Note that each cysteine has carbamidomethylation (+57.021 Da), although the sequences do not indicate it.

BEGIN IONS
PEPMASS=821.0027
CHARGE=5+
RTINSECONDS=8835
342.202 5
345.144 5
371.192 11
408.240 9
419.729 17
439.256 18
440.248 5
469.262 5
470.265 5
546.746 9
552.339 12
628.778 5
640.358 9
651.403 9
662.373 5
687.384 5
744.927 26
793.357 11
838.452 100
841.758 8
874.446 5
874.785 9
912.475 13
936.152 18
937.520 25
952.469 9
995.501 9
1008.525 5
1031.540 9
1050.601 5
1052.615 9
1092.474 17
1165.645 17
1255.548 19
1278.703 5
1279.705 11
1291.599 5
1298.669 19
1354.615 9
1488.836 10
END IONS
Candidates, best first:
* LLYECNPMAYVIEQAGGMASDGNQPILDIVPTSLHQR, probable
Chemical formula: C178H282N48O57S3; Error: -0.8 ppm; Explained intensity: 65%; Bond coverage: 11 of 36; Precursor neutral mass: 4099.977 Da
Peak labels: 838.452 -> y7 | 744.927 -> y13(2+) | 937.520 -> y8 | 1255.548 -> b10 | 439.256 -> PILD internal | 1092.474 -> b9 | 419.729 -> y7(2+) | 1165.645 -> y10 | 552.339 -> PILDI internal | 371.192 -> IEQ internal | 793.357 -> b6 | 1488.836 -> y13 | 640.358 -> y5 | 1354.615 -> b11 | 651.403 -> PILDIV internal | 1050.601 -> y9 | 1278.703 -> y11 | 342.202 -> VIE internal | 469.262 -> y8(2+)

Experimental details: Sample species: Nematostella vectensis. The digesting enzyme was trypsin. The spectra come from Q Exactive, and fragmentation was by HCD.